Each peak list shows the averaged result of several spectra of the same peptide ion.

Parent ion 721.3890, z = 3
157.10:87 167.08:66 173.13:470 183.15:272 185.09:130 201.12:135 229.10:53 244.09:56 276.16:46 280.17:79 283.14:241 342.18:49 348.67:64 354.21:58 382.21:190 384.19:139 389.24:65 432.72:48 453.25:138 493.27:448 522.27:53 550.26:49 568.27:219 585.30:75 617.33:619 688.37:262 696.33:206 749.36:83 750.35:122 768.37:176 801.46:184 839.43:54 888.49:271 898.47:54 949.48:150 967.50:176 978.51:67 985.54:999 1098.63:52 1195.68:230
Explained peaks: 157.10 [int PS-CO]; 167.08 [int PS-H2O]; 173.13 [a(2)]; 185.09 [int PS]; 201.12 [b(2)]; 229.10 [int PM]; 244.09 [int DQ]; 276.16 [y(2)]; 280.17 [b(3)-H2O]; 283.14 [int PGQ]; 342.18 [int PML]; 382.21 [int PGQV]; 389.24 [y(3)]; 453.25 [int PGQVA]; 493.27 [y(9)++]; 568.27 [int PGQVAD]; 617.33 [y(5)]; 688.37 [y(6)]; 801.46 [y(7)]; 888.49 [y(8)]; 949.48 [b(10)-H2O]; 967.50 [b(10)]; 985.54 [y(9)]; 1098.63 [y(10)]; 1195.68 [y(11)]
Call: SIPGQVADQAPLPSLAPMLEK - 0.99
Mods: none; Share of listed intensity explained: 78%; Organism: Escherichia coli; Residues the ladder does not order: S1-I2, P3-A10, P17-M18, E20-K21

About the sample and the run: Derived from Escherichia coli. Tandem mass spectra were obtained by HCD.